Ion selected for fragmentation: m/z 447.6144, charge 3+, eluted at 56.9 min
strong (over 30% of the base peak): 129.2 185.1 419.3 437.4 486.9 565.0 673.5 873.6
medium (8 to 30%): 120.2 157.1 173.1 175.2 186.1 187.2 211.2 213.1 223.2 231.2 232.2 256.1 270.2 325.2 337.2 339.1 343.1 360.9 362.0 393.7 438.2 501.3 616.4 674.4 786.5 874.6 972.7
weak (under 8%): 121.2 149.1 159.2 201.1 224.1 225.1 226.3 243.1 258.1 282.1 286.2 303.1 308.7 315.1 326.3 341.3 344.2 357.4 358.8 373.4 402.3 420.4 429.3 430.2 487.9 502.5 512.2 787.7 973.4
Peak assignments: 157.1 = y1-H2O, 175.2 = y1, 185.1 = a2, 213.1 = b2, 270.2 = b3, 303.1 = y2, 308.7 = y5++, 325.2 = y9+++, 337.2 = y6++, 341.3 = a4, 393.7 = y7++, 402.3 = y3, 437.4 = y8++, 486.9 = y9++, 501.3 = y4, 502.5 = y4 M+1, 565.0 = y11++, 616.4 = y5, 673.5 = y6, 674.4 = y6 M+1, 786.5 = y7, 787.7 = y7 M+1, 873.6 = y8, 874.6 = y8 M+1, 972.7 = y9
Suggested sequence: LVGVVSIGDVVKR
Certainty: confident
Mods: none
Elemental formula: C60H109N17O17
Calculated monoisotopic mass: 1339.8187 Da
Matched intensity: 63%
Bonds covered: 11 of 12
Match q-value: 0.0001
Measured neutral mass: 1339.821 Da
Order not shown by the fragments: L1-V2

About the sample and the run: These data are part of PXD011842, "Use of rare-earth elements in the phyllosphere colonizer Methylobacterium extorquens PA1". Organism: Methylorubrum extorquens PA1. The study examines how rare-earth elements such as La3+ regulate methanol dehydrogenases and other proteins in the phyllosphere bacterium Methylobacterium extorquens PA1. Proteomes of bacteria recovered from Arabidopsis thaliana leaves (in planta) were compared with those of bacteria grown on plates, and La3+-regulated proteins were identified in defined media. Recorded for this sample: strain: PA1; material: bacterial cells. The protease here was trypsin. The peptide ions were fragmented by HCD; the mass spectrometer was Orbitrap Fusion. Fragments were measured at unit resolution, so match them within 0.5 m/z.